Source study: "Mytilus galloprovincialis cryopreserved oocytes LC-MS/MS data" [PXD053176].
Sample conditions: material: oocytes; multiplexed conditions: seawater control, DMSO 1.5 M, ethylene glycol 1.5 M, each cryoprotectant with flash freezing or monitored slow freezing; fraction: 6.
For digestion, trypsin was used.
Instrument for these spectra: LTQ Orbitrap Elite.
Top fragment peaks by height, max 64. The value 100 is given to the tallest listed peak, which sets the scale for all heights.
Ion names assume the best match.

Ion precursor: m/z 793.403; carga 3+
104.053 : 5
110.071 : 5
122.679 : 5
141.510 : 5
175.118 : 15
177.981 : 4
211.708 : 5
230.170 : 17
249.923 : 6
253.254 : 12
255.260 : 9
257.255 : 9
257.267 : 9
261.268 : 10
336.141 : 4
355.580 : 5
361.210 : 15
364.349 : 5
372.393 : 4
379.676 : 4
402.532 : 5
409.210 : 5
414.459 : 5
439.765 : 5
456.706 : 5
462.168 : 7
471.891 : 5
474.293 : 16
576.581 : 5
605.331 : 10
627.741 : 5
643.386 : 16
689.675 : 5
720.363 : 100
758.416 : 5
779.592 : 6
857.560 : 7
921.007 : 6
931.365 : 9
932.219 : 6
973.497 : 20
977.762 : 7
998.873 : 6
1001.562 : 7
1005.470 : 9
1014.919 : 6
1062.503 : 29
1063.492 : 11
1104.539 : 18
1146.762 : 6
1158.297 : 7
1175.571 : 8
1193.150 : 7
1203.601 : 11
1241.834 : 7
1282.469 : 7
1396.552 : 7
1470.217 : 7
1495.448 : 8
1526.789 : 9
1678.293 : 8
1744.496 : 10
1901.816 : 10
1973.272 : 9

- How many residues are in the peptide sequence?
  A total of 20 residues.

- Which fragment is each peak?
  175.118 -> y1; 643.386 -> y6; 758.416 -> y7; 973.497 -> y9; 1104.539 -> y10; 1203.601 -> y11; 361.210 -> b1; 474.293 -> b2; 605.331 -> b3; 720.363 -> b4; 1005.470 -> b7; 1062.503 -> b8; 1175.571 -> b9; 104.053 -> imm(M); 230.170 -> tag ion

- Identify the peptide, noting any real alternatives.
  [TMT6plex]-MLMDPMGGIVMTNDGNAILR
Confidence in the match: 99%